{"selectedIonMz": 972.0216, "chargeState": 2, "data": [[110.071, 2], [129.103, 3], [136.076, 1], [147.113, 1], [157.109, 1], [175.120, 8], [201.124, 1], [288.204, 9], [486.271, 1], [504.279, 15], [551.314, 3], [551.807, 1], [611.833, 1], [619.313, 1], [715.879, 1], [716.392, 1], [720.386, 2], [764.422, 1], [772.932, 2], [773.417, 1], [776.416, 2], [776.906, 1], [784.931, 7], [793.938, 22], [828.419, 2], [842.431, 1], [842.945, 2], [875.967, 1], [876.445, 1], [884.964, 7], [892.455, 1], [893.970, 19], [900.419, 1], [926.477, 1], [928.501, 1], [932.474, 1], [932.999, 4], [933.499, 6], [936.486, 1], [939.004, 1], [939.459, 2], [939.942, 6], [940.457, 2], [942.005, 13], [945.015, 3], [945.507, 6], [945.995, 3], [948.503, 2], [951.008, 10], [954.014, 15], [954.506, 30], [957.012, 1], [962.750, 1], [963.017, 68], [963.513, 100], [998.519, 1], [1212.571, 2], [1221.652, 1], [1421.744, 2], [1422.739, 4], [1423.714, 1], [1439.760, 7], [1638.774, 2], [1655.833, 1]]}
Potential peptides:
  QLDSIVGERGRLDSELR [0.90]
PTMs: none
Monoisotopic mass: 1942.0232 Da
Error: +2.8 ppm
Matched intensity: 65%
Backbone bonds with an ion: 7 of 16
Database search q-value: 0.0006
Order taken from the database: Q1-D3, S4-E8, G10-L12, S14-E15
Assignments:
* 157.11 = y1-H2O
* 175.12 = y1
* 201.12 = internal-SI
* 288.20 = y2
* 486.27 = y4-H2O
* 504.28 = y4
* 551.31 = y9 2+
* 619.31 = y5
* 720.39 = b13 2+
* 784.93 = y14-H2O 2+
* 793.94 = y14 2+
* 828.42 = b15 2+
* 842.43 = b8
* 842.95 = y15-NH3 2+
* 875.97 = b16-H2O 2+
* 876.45 = b16-NH3 2+
* 884.96 = b16 2+
* 928.50 = y8-NH3
* 945.51 = y8
* 963.02 = precursor-H2O 2+
* 963.51 = precursor-NH3 2+
* 998.52 = b9
* 1421.74 = b13-H2O
* 1422.74 = b13-NH3
* 1439.76 = b13
* 1655.83 = b15

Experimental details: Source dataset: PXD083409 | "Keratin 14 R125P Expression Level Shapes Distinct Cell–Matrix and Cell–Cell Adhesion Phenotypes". Sample species: Homo sapiens. Sample conditions: material: integrin adhesion complexes from keratinocytes; time: 72 h culture; extract: DTBP-crosslinked integrin adhesion complex isolation, in-gel trypsin digestion. Protease used: trypsin. Spectrometer: Q Exactive HF.